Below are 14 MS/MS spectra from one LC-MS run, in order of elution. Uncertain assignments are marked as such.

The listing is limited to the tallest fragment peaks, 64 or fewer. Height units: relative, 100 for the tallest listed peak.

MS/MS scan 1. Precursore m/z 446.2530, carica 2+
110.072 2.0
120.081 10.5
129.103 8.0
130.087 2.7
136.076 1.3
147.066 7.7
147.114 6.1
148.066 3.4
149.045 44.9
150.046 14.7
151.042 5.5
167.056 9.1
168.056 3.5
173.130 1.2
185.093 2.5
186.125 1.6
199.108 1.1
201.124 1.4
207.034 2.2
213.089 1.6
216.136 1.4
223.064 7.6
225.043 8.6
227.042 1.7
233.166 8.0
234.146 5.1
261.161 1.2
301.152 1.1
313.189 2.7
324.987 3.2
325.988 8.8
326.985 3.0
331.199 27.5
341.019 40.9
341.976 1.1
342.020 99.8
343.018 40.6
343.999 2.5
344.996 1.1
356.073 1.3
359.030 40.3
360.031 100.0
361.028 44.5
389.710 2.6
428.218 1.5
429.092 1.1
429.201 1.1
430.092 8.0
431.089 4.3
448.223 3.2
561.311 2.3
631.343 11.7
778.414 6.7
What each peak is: 331.20 y(3), 631.34 y(6), 120.08 immonium F, 129.10 y(1)-H2O, 233.17 a(2), 778.41 y(7), 147.11 y(1), 234.15 y(2), 130.09 y(1)-NH3, 313.19 y(3)-H2O, 389.71 y(7)++, 561.31 b(5), 428.22 y(4)-H2O, 216.14 y(2)-H2O, 261.16 b(2), 429.20 y(4)-NH3
Peptide call: LFGKDPSK, more likely than not, 80%

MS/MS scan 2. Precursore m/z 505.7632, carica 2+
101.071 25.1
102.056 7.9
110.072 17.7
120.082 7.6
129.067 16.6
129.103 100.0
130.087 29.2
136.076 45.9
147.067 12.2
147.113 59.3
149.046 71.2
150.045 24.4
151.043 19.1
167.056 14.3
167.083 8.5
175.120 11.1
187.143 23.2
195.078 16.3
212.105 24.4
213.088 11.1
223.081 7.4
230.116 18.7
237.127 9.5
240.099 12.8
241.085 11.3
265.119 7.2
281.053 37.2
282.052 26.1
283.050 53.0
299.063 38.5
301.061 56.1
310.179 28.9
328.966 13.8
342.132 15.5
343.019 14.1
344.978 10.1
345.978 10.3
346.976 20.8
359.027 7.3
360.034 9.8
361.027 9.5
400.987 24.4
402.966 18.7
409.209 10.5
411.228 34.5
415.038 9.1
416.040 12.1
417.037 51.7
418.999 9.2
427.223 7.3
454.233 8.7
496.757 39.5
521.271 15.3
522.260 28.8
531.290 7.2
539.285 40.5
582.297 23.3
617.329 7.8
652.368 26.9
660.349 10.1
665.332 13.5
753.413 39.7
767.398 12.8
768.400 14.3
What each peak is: 129.10 y(1)-H2O, 147.11 y(1), 136.08 immonium Y, 539.29 y(4), 753.41 y(6), 496.76 parent-H2O++, 411.23 y(3), 130.09 y(1)-NH3, 310.18 y(2), 522.26 y(4)-NH3, 652.37 y(5), 101.07 a(1), 582.30 b(5)-H2O, 230.12 a(2), 342.13 b(3)-NH3, 521.27 y(4)-H2O, 240.10 b(2)-H2O, 241.09 b(2)-NH3, 454.23 b(4)-H2O, 102.06 immonium E
Peptide call: QETLQTYK, almost certain, 99%
Backbone bonds with an ion: 6 of 7 | From protein: ATP synthase subunit beta, mitochondrial (ATP2, P00830) | Species: Saccharomyces cerevisiae

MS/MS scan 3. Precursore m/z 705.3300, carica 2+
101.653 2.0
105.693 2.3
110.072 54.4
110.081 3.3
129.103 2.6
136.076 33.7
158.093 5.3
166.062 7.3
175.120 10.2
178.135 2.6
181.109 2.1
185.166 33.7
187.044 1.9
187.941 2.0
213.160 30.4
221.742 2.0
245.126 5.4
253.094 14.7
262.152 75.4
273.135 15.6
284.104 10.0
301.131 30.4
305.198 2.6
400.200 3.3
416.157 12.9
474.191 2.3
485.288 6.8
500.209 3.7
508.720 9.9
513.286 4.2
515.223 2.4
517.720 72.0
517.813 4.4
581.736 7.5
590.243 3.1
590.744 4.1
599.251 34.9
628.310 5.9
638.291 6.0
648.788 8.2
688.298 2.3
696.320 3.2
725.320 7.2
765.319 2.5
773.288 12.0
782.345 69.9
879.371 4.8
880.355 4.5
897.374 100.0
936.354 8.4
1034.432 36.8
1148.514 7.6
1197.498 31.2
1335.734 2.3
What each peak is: 897.37 y(8), 262.15 y(2), 517.72 y(9)++, 782.35 y(7), 110.07 immonium H, 1034.43 y(9), 599.25 y(10)++, 185.17 a(2), 136.08 immonium Y, 1197.50 y(10), 213.16 b(2), 301.13 int(YH), 273.14 int(YH-CO), 253.09 int(HD), 416.16 int(YHD), 175.12 y(1), 648.79 y(11)++, 1148.51 b(10), 725.32 y(6), 485.29 a(4), 638.29 y(5), 628.31 b(5), 245.13 y(2)-NH3, 158.09 y(1)-NH3, 879.37 y(8)-H2O, 880.36 y(8)-NH3, 513.29 b(4), 590.74 y(10)-NH3++, 400.20 int(VYH), 696.32 parent-H2O++, 590.24 y(10)-H2O++, 765.32 y(7)-NH3, 515.22 int(VYHD), 474.19 y(4)-NH3
Peptide call: LVYHDGSFNDSR, almost certain, 99%
Backbone bonds with an ion: 9 of 11 | From protein: Glycerol-3-phosphate dehydrogenase, mitochondrial (GUT2, P32191) | Species: Saccharomyces cerevisiae

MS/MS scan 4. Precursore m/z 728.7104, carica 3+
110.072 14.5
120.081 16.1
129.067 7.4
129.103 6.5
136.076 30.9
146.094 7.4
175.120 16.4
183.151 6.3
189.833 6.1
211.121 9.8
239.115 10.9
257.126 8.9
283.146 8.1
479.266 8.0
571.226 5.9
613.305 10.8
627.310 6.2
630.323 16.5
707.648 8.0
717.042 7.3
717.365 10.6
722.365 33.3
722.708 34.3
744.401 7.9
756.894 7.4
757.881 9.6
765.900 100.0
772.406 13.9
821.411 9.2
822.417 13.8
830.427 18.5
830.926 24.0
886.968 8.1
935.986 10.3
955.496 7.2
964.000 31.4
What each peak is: 765.90 y(14)++, 722.71 parent-NH3+++, 722.37 parent-H2O+++, 964.00 y(18)++, 830.93 y(15)++ isotope, 830.43 y(15)++, 175.12 y(1), 239.12 b(2)-H2O, 717.37 y(13)++, 821.41 y(15)-H2O++, 257.13 b(2), 886.97 y(16)++, 479.27 y(8)-H2O++, 756.89 y(14)-H2O++, 955.50 y(18)-NH3++
Peptide call: QQGPLEPTVGNSTAITEERR with an M+1 precursor, highly likely, 90%
Backbone bonds with an ion: 6 of 19 | From protein: Protein FUN14 (FUN14, P18411) | Species: Saccharomyces cerevisiae

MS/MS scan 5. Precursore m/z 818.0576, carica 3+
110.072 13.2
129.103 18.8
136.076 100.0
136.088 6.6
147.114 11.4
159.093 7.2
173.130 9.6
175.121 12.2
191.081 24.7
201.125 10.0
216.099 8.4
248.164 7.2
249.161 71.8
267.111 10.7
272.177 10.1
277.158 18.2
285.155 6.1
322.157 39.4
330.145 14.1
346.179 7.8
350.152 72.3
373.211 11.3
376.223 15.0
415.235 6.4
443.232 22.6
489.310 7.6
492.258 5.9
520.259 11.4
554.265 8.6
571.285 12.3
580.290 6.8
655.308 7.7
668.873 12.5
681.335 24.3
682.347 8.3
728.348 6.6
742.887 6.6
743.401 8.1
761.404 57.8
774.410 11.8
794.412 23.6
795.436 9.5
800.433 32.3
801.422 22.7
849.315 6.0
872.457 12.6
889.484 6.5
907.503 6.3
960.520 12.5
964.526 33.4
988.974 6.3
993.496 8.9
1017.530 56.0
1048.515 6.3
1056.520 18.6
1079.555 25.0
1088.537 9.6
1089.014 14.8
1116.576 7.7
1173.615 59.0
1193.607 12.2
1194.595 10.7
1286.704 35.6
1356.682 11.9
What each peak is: 136.08 immonium Y, 249.16 a(2), 964.53 y(8), 1079.56 y(9), 681.34 y(5), 794.41 y(6), 277.16 b(2), 175.12 y(1), 1193.61 y(10), 1356.68 y(11), 346.18 b(3)-H2O, 580.29 y(4), 742.89 y(12)++, 889.48 y(7)-H2O, 907.50 y(7)
Peptide call: YISLNDM(ox)DKYNN(deam)GILTNYQR, almost certain, 98%
Backbone bonds with an ion: 11 of 19 | From protein: Small ribosomal subunit protein uS3m (VAR1, P02381) | Species: Saccharomyces cerevisiae

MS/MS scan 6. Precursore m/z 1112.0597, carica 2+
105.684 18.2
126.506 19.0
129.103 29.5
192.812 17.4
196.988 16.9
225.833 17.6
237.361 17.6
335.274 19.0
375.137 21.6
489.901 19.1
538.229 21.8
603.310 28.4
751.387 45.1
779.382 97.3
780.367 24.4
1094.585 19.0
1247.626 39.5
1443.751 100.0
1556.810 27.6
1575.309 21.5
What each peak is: 1443.75 y(13), 779.38 b(6), 751.39 a(6), 1247.63 y(11), 129.10 y(1)-H2O, 603.31 y(5), 1556.81 y(14), 538.23 b(4), 375.14 int(MDQ)
Peptide call: KYMDQLPVSSELDIDQNVK with an M+1 precursor, highly likely, 90%
Backbone bonds with an ion: 5 of 18 | From protein: Altered inheritance of mitochondria protein 41, mitochondrial (AIM41, Q12032) | Species: Saccharomyces cerevisiae

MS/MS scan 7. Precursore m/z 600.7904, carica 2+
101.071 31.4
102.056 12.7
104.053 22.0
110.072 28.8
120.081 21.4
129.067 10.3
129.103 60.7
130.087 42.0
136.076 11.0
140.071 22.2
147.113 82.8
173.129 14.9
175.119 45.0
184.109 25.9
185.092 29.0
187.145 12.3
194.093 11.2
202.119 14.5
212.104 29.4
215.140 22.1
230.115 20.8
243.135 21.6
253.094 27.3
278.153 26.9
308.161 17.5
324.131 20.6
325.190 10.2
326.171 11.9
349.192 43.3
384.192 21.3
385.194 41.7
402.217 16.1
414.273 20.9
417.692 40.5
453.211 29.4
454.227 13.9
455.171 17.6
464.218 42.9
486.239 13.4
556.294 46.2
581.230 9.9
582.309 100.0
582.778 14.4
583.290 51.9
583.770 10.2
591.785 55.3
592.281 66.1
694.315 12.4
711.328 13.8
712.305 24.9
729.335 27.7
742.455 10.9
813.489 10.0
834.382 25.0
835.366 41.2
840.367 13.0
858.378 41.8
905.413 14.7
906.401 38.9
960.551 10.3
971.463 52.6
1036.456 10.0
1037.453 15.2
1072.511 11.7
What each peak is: 147.11 y(1), 592.28 parent-NH3++, 129.10 y(1)-H2O, 591.79 parent-H2O++, 971.46 y(8), 349.19 y(3), 464.22 y(4), 130.09 y(1)-NH3, 858.38 y(7), 835.37 b(7)-NH3, 417.69 b(7)-H2O++, 906.40 b(8)-NH3, 101.07 a(1), 212.10 b(2)-H2O, 453.21 b(8)-H2O++, 110.07 immonium H, 729.34 y(6), 253.09 int(HD), 278.15 y(2), 834.38 b(7)-H2O, 712.31 y(6)-NH3, 215.14 int(TL), 104.05 immonium M, 243.14 int(LE), 230.12 b(2), 324.13 int(HDA), 455.17 int(HDAM), 905.41 b(8)-H2O, 202.12 a(2), 454.23 b(4)-H2O, 711.33 y(6)-H2O, 486.24 y(8)++, 840.37 y(7)-H2O, 102.06 immonium E, 187.15 int(TL-CO), 326.17 b(3)-NH3, 1072.51 y(9), 325.19 b(3)-H2O, 1036.46 b(9)-H2O
Peptide call: QTLEQHDAMK, almost certain, 99%
Backbone bonds with an ion: 8 of 9 | From protein: ATP synthase subunit alpha, mitochondrial (ATP1, P07251) | Species: Saccharomyces cerevisiae

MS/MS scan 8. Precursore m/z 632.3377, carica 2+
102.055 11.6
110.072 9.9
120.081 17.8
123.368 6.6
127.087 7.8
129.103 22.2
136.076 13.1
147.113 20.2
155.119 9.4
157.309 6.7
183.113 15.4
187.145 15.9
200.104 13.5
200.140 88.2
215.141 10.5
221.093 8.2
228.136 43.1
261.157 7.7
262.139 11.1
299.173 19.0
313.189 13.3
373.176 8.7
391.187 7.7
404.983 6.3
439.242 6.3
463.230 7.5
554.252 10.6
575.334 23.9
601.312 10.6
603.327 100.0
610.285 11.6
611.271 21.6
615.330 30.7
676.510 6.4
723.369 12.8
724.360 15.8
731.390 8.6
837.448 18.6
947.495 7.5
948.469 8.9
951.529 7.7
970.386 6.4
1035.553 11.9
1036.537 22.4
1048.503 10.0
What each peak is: 200.14 a(2), 228.14 b(2), 1036.54 y(9), 129.10 y(1)-H2O, 611.27 y(5), 147.11 y(1), 299.17 b(3), 837.45 y(7), 724.36 y(6), 200.10 int(AQ), 313.19 int(LAQ), 136.08 immonium Y, 102.06 immonium E, 262.14 y(2), 554.25 y(4), 948.47 y(8)-NH3, 373.18 y(3)-H2O, 221.09 int(GY), 391.19 y(3), 947.50 y(8)-H2O
Peptide call: NLAQLLGYEN(deam)K, highly likely, 95%
Backbone bonds with an ion: 9 of 10 | From protein: Citrate synthase, mitochondrial (CIT1, P00890) | Species: Saccharomyces cerevisiae

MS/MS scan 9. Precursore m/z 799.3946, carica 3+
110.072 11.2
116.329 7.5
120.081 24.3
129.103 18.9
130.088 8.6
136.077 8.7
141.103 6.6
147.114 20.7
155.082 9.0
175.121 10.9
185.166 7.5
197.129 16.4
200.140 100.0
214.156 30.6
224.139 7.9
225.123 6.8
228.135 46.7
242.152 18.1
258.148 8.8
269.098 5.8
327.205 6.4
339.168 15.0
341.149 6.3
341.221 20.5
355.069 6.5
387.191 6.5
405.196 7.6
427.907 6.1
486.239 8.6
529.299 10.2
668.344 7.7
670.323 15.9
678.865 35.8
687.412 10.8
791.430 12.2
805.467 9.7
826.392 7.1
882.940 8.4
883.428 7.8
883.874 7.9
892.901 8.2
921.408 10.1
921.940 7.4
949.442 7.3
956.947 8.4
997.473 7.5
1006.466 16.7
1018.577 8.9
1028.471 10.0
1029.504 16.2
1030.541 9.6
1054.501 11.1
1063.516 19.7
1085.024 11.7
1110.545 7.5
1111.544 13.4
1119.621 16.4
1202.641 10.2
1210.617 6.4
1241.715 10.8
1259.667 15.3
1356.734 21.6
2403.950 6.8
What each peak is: 200.14 a(2), 228.14 b(2), 120.08 immonium F, 147.11 y(1), 341.22 b(3), 129.10 y(1)-H2O, 1029.50 y(9), 1085.02 y(20)++, 1028.47 y(19)++, 258.15 y(2)-H2O, 130.09 y(1)-NH3, 892.90 y(16)++, 405.20 y(3), 387.19 y(3)-H2O
Peptide call: NIIVATGSEVTPFPGIEIDEEK with a calcium ion in place of two protons (+37.947 Da) (unlocalised), about even, 40%

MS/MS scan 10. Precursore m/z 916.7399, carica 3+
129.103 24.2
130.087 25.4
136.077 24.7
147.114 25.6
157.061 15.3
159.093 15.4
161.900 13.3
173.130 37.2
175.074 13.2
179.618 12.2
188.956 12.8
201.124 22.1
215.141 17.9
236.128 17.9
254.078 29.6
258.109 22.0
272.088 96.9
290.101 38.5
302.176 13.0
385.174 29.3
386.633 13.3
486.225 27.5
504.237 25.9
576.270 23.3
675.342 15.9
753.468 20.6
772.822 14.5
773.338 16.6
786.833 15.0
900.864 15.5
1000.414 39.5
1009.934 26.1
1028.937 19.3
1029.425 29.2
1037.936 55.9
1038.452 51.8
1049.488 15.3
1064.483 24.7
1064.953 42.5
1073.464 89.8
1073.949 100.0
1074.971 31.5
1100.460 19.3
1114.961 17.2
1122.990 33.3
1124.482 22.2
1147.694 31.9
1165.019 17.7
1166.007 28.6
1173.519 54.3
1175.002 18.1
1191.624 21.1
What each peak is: 272.09 b(3)-H2O, 1073.46 y(20)++, 1037.94 y(19)++, 1173.52 y(22)++, 1064.95 y(20)-NH3++, 1000.41 y(18)-H2O++, 290.10 b(3), 173.13 int(SI-CO), 1122.99 y(21)++, 385.17 b(4)-H2O, 1029.43 y(19)-NH3++, 486.23 b(5)-H2O, 504.24 b(5), 147.11 y(1), 130.09 y(1)-NH3, 129.10 y(1)-H2O, 576.27 y(5), 201.12 int(SI), 258.11 int(EQ), 1028.94 y(19)-H2O++, 215.14 int(IT), 1165.02 y(22)-NH3++, 675.34 y(6), 175.07 a(2), 302.18 int(SIT)
Peptide call: DSSITVAGSSGLSENEIEQMVNDAEK with a potassium ion in place of a proton (+37.956 Da) (unlocalised), about even, 40%

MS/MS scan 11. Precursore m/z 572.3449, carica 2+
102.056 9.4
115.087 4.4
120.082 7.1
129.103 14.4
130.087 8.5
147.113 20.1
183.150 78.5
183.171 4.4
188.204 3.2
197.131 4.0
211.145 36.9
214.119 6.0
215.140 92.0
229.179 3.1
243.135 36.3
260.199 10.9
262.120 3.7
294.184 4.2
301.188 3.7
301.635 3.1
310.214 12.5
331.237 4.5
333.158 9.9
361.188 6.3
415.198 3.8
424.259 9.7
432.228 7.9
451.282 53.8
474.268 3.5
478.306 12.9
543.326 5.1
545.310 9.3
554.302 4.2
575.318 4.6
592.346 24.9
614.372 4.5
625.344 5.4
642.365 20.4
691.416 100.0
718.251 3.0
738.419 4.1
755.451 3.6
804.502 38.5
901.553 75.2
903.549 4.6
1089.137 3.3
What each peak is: 691.42 y(6), 215.14 a(2), 183.15 int(PI-CO), 901.55 y(8), 451.28 y(8)++, 804.50 y(7), 211.15 int(PI), 243.14 b(2), 592.35 y(5), 642.37 int(PIVNFA), 147.11 y(1), 129.10 y(1)-H2O, 478.31 y(4), 310.21 int(PIV), 260.20 y(2), 333.16 int(NFA), 424.26 int(PIVN), 102.06 immonium E, 130.09 y(1)-NH3, 432.23 int(VNFA), 120.08 immonium F, 361.19 int(VNF), 214.12 int(VN), 575.32 y(5)-NH3, 331.24 y(3), 262.12 int(NF)
Peptide call: IEPIVNFALK, almost certain, 99%
Backbone bonds with an ion: 8 of 9 | From protein: Rotenone-insensitive NADH-ubiquinone oxidoreductase, mitochondrial (NDI1, P32340) | Species: Saccharomyces cerevisiae

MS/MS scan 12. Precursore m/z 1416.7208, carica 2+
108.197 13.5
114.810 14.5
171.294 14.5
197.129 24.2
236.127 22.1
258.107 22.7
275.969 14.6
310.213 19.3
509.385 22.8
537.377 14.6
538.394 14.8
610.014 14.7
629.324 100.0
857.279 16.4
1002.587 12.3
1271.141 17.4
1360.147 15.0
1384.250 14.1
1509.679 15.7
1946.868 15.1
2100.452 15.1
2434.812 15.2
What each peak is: 629.32 y(5), 310.21 int(PVL), 1509.68 y(12), 537.38 b(5)
Peptide call: KVPVLPM(ox)VAGGSGLDEFINFDPEVER with an M+1 precursor, about even, 55%

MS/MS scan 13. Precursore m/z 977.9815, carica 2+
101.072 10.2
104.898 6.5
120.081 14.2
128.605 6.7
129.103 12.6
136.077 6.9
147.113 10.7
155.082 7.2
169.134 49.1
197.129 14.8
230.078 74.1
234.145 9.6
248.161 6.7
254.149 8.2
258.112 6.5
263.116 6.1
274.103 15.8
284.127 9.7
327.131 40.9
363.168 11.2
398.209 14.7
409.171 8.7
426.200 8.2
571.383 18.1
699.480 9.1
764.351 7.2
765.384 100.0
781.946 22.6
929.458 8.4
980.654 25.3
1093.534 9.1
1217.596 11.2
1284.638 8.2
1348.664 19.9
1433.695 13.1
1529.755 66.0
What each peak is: 765.38 y(13)++, 230.08 b(2), 1529.76 y(13), 169.13 int(PV-CO), 327.13 b(3), 197.13 int(PV), 120.08 immonium F, 129.10 y(1)-H2O, 147.11 y(1), 234.15 y(2), 409.17 b(4)-NH3, 426.20 b(4), 136.08 immonium Y
Peptide call: NN(deam)PVPPELTLDYYGFSK, about even, 60%; else N(deam)NPVPPELTLDYYGFSK, less likely, 25%
From protein: 2-oxoglutarate dehydrogenase, mitochondrial (KGD1, P20967) | Species: Saccharomyces cerevisiae

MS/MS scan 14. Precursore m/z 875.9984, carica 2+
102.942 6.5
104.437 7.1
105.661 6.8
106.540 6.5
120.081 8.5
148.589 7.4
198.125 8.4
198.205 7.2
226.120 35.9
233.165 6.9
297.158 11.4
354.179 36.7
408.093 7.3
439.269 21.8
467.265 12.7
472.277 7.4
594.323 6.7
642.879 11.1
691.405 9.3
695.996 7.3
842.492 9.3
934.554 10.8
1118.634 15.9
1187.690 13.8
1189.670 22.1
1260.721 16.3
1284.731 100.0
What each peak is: 1284.73 y(13), 354.18 b(4), 226.12 b(2), 439.27 a(5), 1187.69 y(12), 467.27 b(5), 297.16 b(3), 642.88 y(13)++, 934.55 y(9), 120.08 immonium F, 198.13 a(2), 594.32 y(6)
Peptide call: PQAGIPPGVINIVSGFGK, highly likely, 90%
Backbone bonds with an ion: 7 of 17 | From protein: Potassium-activated aldehyde dehydrogenase, mitochondrial (ALD4, P46367) | Species: Saccharomyces cerevisiae

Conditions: The sample was sourced from Saccharomyces cerevisiae. Sample details: material: mitochondria; genotype: wild type; method: Orbitrap Exploris 480, DDA positive mode. The enzyme used for digestion was trypsin. Fragmentation method: HCD.